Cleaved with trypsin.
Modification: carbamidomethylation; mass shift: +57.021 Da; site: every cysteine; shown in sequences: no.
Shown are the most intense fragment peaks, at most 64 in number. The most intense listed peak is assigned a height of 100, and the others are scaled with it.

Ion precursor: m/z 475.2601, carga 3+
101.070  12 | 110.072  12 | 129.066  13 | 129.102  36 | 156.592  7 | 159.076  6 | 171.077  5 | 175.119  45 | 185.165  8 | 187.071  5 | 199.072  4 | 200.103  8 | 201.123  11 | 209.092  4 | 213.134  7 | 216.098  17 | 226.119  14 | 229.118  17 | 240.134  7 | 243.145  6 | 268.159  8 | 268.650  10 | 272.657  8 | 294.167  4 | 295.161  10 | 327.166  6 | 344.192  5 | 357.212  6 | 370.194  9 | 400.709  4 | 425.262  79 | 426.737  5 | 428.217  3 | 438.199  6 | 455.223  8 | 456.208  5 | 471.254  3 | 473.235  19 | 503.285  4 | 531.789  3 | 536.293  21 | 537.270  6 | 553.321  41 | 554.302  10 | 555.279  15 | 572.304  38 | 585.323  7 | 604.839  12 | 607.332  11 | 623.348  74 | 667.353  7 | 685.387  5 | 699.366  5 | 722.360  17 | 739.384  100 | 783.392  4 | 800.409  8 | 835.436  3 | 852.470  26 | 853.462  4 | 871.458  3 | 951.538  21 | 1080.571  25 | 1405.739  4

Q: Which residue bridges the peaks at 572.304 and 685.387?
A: They sit 113.083 apart, and that matches leucine or isoleucine (L/I) (residue mass 113.084).

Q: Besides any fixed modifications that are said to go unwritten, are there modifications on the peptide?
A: Negative.

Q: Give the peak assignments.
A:
  101.070 Imm-Q
  110.072 Imm-H
  156.592 y2++
  159.076 internal DA-CO
  175.119 y1
  187.071 internal DA
  199.072 b2-NH3
  200.103 internal AQ
  201.123 internal EV-CO
  213.134 y3++
  216.098 b2
  229.118 internal EV
  243.145 internal NK
  268.650 y4-NH3++
  294.167 y2-H2O
  327.166 b3-NH3
  344.192 b3
  357.212 internal KEV
  370.194 y6++
  400.709 b7++
  425.262 y3
  426.737 y7++
  428.217 internal IDAQ
  455.223 b4-H2O
  456.208 b4-NH3
  471.254 internal NKEV
  473.235 b4
  531.789 y9-H2O++
  536.293 y4-NH3
  553.321 y4
  555.279 b5-NH3
  572.304 b5
  604.839 y10++
  607.332 y5-NH3
  685.387 b6
  722.360 y6-NH3
  739.384 y6
  783.392 b7-NH3
  800.409 b7
  835.436 y7-NH3
  852.470 y7
  871.458 b8
  951.538 y8
  1080.571 y9

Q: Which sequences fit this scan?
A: TNKEVIDAQLHR (confidence 99%)

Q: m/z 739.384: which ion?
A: Ion: y6. m/z: 739.384. Corresponds to the last 6 residues (DAQLHR), charge 1+.

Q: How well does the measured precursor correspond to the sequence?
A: The computed m/z is 475.2599; the error is therefore +0.4 ppm.

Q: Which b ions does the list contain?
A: b2, b3, b4, b5, b6, b7 and b8.